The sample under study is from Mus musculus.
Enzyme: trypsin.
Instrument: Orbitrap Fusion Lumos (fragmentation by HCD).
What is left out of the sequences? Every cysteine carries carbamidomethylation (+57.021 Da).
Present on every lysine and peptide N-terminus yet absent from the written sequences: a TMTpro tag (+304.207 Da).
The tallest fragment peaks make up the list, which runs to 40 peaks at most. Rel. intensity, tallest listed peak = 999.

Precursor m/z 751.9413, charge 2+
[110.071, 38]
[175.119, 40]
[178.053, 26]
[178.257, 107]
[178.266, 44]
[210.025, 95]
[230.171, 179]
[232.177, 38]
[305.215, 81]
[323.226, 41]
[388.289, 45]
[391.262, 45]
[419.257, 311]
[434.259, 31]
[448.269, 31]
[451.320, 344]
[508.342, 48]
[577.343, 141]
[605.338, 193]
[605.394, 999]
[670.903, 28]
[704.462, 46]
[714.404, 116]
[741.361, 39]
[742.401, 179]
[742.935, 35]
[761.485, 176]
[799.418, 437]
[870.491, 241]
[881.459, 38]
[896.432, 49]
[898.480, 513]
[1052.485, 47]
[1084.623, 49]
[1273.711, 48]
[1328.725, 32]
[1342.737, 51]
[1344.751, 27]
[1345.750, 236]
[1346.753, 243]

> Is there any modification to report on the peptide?
Modifications to report: none.

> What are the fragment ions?
451.32 y1 +K
508.34 y2 +G
605.39 y3 +P
704.46 y4 +V
761.49 y5 +G
1084.62 y7 +WH
419.26 b1 +N
605.34 b2 +W
742.40 b3 +H
799.42 b4 +G
898.48 b5 +V
881.46 b5-NH3
391.26 a1
577.34 a2
714.40 a3
870.49 a5
742.94 prec-H2O(2+)
110.07 H immonium
305.22 intact tag

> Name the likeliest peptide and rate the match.
NWHGVPGK
Confidence in the match: 0.99
Next best: nothing close

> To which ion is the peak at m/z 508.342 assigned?
At m/z 508.342: y2, corresponding to the last 2 residues (GK), charge 1+.

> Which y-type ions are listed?
y1, y2, y3, y4, y5 and y7.

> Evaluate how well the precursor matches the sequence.
Referenced to the computed m/z of 751.9398, the error is +2.0 ppm.

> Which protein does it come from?
Vitronectin (Vtn, P29788), residues 337 to 344 (shared; other genes: 1).